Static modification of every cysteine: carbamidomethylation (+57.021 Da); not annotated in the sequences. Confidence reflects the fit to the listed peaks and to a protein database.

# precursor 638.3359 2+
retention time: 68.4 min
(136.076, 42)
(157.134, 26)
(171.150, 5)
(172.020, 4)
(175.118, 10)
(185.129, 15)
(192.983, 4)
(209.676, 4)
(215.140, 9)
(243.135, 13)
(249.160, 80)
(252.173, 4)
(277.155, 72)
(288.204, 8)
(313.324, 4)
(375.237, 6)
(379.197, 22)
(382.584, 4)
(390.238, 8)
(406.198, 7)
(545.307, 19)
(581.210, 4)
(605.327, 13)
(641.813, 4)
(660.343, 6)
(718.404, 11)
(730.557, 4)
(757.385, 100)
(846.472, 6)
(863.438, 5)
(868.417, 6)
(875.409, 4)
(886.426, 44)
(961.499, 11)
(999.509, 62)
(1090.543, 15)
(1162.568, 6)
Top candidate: LYIEPDQEIR
Conf.: almost certain, 99%
Could also be: none
Molecular formula: C57H90N14O19 | Precursor error: +5.2 ppm | Share of listed intensity explained: 77% | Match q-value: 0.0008 | Protein's organism: Hypsibius exemplaris | Precursor neutral mass: 1274.657 Da | Order taken from the database: Q7-E8
What each peak is:
| m/z | ion |
|---|---|
| 136.076 | imm(Y) |
| 175.118 | y(1) |
| 215.140 | int IE-CO |
| 243.135 | int IE |
| 249.160 | a(2) |
| 277.155 | b(2) |
| 288.204 | y(2) |
| 379.197 | y(6)^2+ |
| 390.238 | b(3) |
| 406.198 | int YIE |
| 545.307 | y(4) |
| 660.343 | y(5) |
| 757.385 | y(6) |
| 868.417 | y(7)-H2O |
| 886.426 | y(7) |
| 999.509 | y(8) |
| 1162.568 | y(9) |

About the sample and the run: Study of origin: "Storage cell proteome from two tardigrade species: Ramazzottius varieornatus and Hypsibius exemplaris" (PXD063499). Species in the dataset: Ramazzottius varieornatus and Hypsibius exemplaris. Recorded for this sample: material: storage cells; treatment: starved 48 h. The digesting enzyme was trypsin. Instrument and fragmentation method: Orbitrap Exploris 480, HCD.